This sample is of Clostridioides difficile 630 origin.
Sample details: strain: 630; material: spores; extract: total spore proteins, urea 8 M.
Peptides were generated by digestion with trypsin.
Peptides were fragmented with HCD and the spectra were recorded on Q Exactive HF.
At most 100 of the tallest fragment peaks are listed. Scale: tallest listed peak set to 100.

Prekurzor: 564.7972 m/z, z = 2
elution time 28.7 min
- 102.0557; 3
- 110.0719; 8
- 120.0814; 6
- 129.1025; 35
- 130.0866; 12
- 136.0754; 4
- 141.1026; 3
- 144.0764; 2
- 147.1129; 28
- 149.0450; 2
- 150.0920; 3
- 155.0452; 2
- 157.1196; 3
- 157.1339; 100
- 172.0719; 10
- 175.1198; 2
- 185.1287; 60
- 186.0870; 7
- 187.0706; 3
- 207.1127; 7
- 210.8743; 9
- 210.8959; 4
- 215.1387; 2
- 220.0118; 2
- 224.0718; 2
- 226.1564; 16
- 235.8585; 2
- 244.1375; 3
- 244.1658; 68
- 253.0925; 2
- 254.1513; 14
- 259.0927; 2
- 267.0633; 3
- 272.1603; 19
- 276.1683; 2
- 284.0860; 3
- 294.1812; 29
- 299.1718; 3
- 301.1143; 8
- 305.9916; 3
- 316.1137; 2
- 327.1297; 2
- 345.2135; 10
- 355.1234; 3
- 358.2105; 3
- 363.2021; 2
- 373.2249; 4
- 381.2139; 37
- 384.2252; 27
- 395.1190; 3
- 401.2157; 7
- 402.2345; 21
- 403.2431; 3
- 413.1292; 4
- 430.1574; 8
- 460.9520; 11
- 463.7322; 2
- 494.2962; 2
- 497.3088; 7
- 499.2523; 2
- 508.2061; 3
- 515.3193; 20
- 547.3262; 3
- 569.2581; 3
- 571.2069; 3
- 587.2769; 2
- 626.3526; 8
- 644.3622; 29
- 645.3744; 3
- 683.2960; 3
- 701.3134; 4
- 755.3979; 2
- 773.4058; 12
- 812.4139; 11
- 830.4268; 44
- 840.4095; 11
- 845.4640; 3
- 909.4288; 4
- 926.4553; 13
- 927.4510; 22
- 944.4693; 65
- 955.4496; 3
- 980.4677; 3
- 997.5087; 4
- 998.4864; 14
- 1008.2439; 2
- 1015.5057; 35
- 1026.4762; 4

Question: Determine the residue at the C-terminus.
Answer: Residue: lysine (K).

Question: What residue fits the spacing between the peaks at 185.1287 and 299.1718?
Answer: That is a gap of 114.0431, so it matches asparagine (N) (residue mass 114.0429).

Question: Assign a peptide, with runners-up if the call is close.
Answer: LANGEEIGTPK
Chance of being right: 99%

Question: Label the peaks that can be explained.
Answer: imm(E) (102.0557) | y1-H2O+ (129.1025) | y1-NH3+ (130.0866) | internal NG-CO (144.0764) | y1+ (147.1129) | a2+ (157.1339) | internal NG (172.0719) | b2+ (185.1287) | internal AN (186.0870) | internal GE (187.0706) | y2-H2O+ (226.1564) | y2+ (244.1658) | internal IGT-H2O (254.1513) | internal EE (259.0927) | internal IGT (272.1603) | b3+ (299.1718) | internal NGE (301.1143) | internal GEE (316.1137) | y3+ (345.2135) | y4-H2O+ (384.2252) | y4+ (402.2345) | internal NGEE (430.1574) | y9-H2O++ (463.7322) | y5-H2O+ (497.3088) | y10-H2O++ (499.2523) | y5+ (515.3193) | y6-H2O+ (626.3526) | y6+ (644.3622) | y7-H2O+ (755.3979) | y7+ (773.4058) | y8-H2O+ (812.4139) | y8+ (830.4268) | y9-H2O+ (926.4553) | y9-NH3+ (927.4510) | y9+ (944.4693) | y10-NH3+ (998.4864) | y10+ (1015.5057)

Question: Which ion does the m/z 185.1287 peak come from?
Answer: The signal at m/z 185.1287 is annotated b2+: the first 2 residues (LA), charge 1+.

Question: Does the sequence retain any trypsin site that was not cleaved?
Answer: Zero.